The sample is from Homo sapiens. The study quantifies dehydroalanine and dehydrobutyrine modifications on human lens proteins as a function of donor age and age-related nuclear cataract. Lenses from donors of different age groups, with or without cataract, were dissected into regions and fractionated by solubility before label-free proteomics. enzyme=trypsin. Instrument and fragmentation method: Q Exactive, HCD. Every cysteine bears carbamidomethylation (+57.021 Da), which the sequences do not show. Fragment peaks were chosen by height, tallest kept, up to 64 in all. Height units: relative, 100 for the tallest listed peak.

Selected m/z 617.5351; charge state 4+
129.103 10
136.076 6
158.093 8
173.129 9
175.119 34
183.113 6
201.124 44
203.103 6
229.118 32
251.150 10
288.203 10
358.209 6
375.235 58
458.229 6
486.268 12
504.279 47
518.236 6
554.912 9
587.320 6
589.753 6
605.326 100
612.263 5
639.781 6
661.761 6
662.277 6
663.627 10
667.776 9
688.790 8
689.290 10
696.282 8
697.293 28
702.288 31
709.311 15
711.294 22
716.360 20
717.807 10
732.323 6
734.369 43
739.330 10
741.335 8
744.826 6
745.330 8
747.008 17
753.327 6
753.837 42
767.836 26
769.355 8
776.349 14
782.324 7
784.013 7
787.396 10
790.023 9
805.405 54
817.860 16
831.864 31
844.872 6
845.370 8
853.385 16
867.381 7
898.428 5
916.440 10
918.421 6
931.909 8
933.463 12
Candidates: unassigned